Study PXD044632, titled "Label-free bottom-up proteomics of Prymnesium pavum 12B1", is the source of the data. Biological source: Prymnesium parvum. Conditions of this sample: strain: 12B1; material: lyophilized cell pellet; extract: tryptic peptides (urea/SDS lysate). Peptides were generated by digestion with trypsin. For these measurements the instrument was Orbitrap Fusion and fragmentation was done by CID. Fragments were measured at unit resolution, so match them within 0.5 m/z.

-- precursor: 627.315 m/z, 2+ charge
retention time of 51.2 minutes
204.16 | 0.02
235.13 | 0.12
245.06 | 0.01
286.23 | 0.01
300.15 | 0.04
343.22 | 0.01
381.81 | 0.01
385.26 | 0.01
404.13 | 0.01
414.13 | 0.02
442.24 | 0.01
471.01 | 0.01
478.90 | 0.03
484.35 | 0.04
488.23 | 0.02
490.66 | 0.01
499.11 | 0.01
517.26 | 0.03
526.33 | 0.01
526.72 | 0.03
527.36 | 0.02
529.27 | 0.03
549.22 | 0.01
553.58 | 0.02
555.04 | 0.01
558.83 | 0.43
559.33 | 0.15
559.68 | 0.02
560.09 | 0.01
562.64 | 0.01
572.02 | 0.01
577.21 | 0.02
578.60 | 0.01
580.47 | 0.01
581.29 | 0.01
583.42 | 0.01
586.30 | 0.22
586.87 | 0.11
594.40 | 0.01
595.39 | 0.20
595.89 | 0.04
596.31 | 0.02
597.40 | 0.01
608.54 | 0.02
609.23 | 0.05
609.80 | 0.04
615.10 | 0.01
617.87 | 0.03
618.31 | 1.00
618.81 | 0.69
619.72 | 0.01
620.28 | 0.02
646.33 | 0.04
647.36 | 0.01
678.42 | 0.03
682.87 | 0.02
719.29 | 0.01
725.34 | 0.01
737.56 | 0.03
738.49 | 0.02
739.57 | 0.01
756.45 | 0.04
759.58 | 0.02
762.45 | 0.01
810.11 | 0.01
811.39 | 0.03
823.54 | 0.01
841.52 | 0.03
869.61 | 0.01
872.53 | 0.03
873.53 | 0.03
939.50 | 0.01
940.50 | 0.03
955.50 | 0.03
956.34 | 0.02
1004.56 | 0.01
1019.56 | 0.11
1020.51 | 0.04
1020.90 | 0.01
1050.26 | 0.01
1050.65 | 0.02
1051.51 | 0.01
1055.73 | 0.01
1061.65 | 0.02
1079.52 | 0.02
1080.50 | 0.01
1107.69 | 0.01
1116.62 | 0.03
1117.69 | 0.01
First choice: HPM(+15.99)LIELNDR (prob. 0.99)
Modifications: oxidation on M3
Elemental formula: C53H88N16O17S
Matched intensity: 42%
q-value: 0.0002
Protein: Histidine kinase/HSP90-like ATPase domain-containing protein (AB1Y20_016656, A0AB34ICA3)
Protein positions: 695-704
Taxon: Prymnesium parvum
Order not fixed by the main ion series: L7-D9
Marked peaks: 235.13 [b2] | 517.26 [y4] | 558.83 [y9²⁺] | 618.31 [parent-H2O²⁺] | 646.33 [y5] | 647.36 [y5 M+1] | 872.53 [y7] | 1019.56 [y8] | 1020.51 [y8 M+1] | 1061.65 [b9-H2O] | 1079.52 [b9] | 1080.50 [b9 M+1] | 1116.62 [y9] | 1117.69 [y9 M+1]